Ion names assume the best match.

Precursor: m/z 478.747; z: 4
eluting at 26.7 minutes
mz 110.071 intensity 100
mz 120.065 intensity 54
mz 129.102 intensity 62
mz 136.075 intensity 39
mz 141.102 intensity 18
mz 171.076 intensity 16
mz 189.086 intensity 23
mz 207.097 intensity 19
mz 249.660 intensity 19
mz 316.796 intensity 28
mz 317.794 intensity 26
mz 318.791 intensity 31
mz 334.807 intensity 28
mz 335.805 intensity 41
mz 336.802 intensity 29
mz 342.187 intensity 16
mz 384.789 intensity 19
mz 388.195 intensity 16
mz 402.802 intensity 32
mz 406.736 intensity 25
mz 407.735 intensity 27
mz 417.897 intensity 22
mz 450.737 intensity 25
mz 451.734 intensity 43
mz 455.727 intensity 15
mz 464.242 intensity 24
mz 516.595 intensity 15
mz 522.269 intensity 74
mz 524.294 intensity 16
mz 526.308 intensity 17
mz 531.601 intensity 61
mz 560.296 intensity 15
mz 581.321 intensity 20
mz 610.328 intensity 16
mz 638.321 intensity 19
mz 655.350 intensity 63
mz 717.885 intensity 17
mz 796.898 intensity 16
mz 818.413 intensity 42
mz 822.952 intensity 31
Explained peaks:
- y1, 120.065
- y2, 207.097
- b4, 342.187
- b6, 526.308
- b7, 655.350
- b8, 818.413
- b15^2, 796.898
- b15^3, 531.601
- y2-H2O, 189.086
- b7-NH3, 638.321
- H immonium, 110.071
- Y immonium, 136.075
Sequences that fit:
1. GGARLAEYHAKATEHLST (90%)
Modified residues: none | Chemical formula: C82H130N26O27 | Explained intensity: 38% | From protein: Apolipoprotein A-I (APOA1, P02647) | Organism: Homo sapiens | Measured neutral mass: 1910.959 Da | Order not shown by the fragments: G1-R4, L5-A6, H9-H15

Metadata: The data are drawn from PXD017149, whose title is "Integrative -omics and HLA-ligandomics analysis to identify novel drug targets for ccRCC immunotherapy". The sample was sourced from Homo sapiens. Sample details: material: tumor tissue; clinical group: clear cell renal cell carcinoma; extract: HLA class II peptides (Tü39 and L243 immunoprecipitation). These are peptides measured without any protease digest. Instrument: LTQ Orbitrap, HCD.